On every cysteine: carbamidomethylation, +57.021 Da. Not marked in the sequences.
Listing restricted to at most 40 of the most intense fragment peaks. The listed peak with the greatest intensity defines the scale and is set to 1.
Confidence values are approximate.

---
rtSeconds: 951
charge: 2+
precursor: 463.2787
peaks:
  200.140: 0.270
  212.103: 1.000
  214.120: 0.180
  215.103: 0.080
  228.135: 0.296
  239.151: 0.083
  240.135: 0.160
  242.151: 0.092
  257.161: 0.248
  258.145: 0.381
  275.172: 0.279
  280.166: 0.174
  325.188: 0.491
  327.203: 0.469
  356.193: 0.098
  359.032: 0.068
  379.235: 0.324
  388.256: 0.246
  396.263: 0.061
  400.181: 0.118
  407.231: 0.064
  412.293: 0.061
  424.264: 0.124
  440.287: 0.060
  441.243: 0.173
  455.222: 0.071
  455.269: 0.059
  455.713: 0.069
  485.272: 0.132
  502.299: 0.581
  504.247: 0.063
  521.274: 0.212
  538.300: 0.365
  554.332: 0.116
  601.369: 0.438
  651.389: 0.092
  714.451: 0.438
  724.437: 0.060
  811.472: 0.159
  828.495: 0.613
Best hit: PNLVNIQK - 99%
PTMs: none
Formula: C41H72N12O12
Theoretical neutral mass: 924.5393 Da
Precursor mass error: +3.9 ppm
Share of listed intensity explained: 81%
Backbone bonds with an ion: 6 of 7
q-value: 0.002
Order not fixed by the main ion series: Q7-K8
Peaks accounted for: 200.140 (internal-NL-CO); 212.103 (b2); 214.120 (internal-VN); 228.135 (internal-NL); 242.151 (internal-IQ); 257.161 (y2-H2O); 258.145 (y2-NH3); 275.172 (y2); 325.188 (b3); 327.203 (internal-NLV); 356.193 (internal-NIQ); 388.256 (y3); 407.231 (b4-NH3); 440.287 (internal-LVNI); 441.243 (internal-NLVN); 485.272 (y4-NH3); 502.299 (y4); 521.274 (b5-NH3); 538.300 (b5); 601.369 (y5); 651.389 (b6); 714.451 (y6); 811.472 (y7-NH3); 828.495 (y7)

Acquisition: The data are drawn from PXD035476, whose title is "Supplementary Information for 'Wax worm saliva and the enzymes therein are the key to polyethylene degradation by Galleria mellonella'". Source species: Galleria mellonella. The sample: material: saliva; time: larva; medium: beeswax. Proteolytic enzyme: trypsin. Instrument of acquisition: Q Exactive HF.